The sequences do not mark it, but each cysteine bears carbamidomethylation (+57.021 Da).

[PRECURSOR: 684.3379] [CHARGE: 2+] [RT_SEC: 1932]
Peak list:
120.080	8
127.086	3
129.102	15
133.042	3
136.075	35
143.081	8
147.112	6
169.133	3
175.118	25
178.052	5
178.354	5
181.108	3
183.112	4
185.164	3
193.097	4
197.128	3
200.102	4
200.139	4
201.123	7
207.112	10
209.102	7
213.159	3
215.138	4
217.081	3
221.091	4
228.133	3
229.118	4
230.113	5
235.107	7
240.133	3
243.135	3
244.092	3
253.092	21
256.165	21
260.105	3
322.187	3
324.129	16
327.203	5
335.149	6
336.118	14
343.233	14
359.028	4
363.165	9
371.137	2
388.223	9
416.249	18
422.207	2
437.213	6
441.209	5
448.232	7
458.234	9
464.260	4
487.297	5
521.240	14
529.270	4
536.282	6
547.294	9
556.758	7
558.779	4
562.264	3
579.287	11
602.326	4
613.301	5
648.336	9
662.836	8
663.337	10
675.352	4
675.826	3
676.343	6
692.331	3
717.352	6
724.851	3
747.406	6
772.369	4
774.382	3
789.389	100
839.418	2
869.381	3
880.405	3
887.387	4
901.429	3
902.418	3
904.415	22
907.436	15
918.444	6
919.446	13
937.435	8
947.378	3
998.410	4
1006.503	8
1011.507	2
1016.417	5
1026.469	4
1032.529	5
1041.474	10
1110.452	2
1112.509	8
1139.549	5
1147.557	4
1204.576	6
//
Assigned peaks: 175.118 is y1; 458.234 is y4; 529.270 is y5; 692.331 is y6; 789.389 is y7; 904.415 is y8; 1041.474 is y9; 521.240 is y9++; 1112.509 is y10; 556.758 is y10++; 613.301 is y11++; 143.081 is b1; 256.165 is b2; 327.203 is b3; 464.260 is b4; 579.287 is b5; 676.343 is b6; 441.209 is y4-NH3; 772.369 is y7-NH3; 887.387 is y8-NH3; 675.826 is precursor-NH3++; 181.108 is internal AH-CO; 207.112 is internal YA-CO; 209.102 is internal AH; 235.107 is internal YA; 240.133 is internal APA; 253.092 is internal HD; 322.187 is internal IAH; 324.129 is internal AHD; 437.213 is internal IAHD; 136.075 is imm Y
Proposed peptide: (carb)-VIAHDPYAPADR
Match confidence: high, 90%
Not ruled out: -
Theoretical neutral mass: 1366.6630 Da
Cleavages seen: 9 of 11
Protein's organism: Arabidopsis thaliana
Observed mass: 1366.661 Da

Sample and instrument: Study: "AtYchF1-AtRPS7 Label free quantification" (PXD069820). The biological source of the sample is Arabidopsis thaliana. Sample conditions: material: whole seedlings; time: 11 days old. The enzyme used for digestion was trypsin. Instrument: Orbitrap Fusion Lumos, HCD.